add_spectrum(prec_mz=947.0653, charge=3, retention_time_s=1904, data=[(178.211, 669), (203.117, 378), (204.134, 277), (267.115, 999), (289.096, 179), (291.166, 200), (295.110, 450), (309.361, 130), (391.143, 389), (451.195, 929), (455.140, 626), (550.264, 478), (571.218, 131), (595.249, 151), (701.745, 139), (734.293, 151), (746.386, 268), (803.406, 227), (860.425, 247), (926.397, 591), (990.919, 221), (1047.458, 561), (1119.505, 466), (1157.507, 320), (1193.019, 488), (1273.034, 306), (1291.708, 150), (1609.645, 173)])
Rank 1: M(+15.99)FC(+57.02)AGYLEGGKDSC(+57.02)QGDSGGPVVC(+57.02)SGK, 99%
Formula: C115H179N33O43S4; Mass error: +0.8 ppm; Bonds covered: 15 of 26; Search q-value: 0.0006; Protein: Serine protease 1 (PRSS1, P00760); Taxon: Bos taurus; Precursor neutral mass: 2838.174 Da; Termini: one end was not made by the enzyme; Residues the ladder does not order: M1-F2, G5-Y6, G9-K11, D12-Q15, G16-S18, P21-V22, G26-K27
Fragment matches: y2 = 204.13, y3 = 291.17, y4 = 451.20, y5 = 550.26, y7 = 746.39, y8 = 803.41, y9 = 860.43, y12 = 1119.51, y16 = 1609.65, y19^2 = 926.40, y20^2 = 990.92, y21^2 = 1047.46, y23^2 = 1157.51, y24^2 = 1193.02, y25^2 = 1273.03, b2 = 295.11, b3 = 455.14, b3-CH4SO = 391.14, a2 = 267.12, int C(+57.02)Q = 289.10

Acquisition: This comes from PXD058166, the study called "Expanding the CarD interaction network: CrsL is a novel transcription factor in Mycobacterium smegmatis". Species of origin: Mycolicibacterium smegmatis. Digestion of the proteins employed trypsin. For these measurements the instrument was Orbitrap Fusion Lumos and fragmentation was done by HCD.